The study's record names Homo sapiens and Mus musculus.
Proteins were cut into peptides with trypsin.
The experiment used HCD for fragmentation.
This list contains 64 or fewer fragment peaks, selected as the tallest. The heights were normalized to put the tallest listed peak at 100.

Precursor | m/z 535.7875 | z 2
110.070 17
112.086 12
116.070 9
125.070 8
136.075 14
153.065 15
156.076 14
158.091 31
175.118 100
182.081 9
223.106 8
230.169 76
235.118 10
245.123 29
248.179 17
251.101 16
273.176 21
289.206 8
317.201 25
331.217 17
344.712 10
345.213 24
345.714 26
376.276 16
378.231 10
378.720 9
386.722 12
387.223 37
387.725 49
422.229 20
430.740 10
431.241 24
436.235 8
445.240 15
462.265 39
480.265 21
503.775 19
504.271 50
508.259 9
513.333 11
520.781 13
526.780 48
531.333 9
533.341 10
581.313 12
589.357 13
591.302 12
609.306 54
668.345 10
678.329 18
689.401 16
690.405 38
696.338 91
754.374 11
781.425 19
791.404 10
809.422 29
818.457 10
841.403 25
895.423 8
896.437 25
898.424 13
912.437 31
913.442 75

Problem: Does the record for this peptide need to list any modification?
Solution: Yes. Modification list: a TMT 6/10/11-plex tag on the N-terminus.

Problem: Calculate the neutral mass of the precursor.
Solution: The neutral mass is 1069.560 Da, from (m/z − 1.00728) × 2.

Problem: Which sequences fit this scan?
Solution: {"[TMT6plex]-SYESLSR": "secure, 99%"}

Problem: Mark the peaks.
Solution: 175.118: y1 | 462.265: y4 | 591.302: y5 | 754.374: y6 | 317.201: b1 | 480.265: b2 | 609.306: b3 | 696.338: b4 | 809.422: b5 | 158.091: y1-NH3 | 245.123: y2-NH3 | 445.240: y4-NH3 | 678.329: b4-H2O | 791.404: b5-H2O | 289.206: a1 | 581.313: a3 | 668.345: a4 | 781.425: a5 | 526.780: precursor-H2O^2+ | 112.086: imm(R-NH3) | 136.075: imm(Y) | 230.169: cleaved tag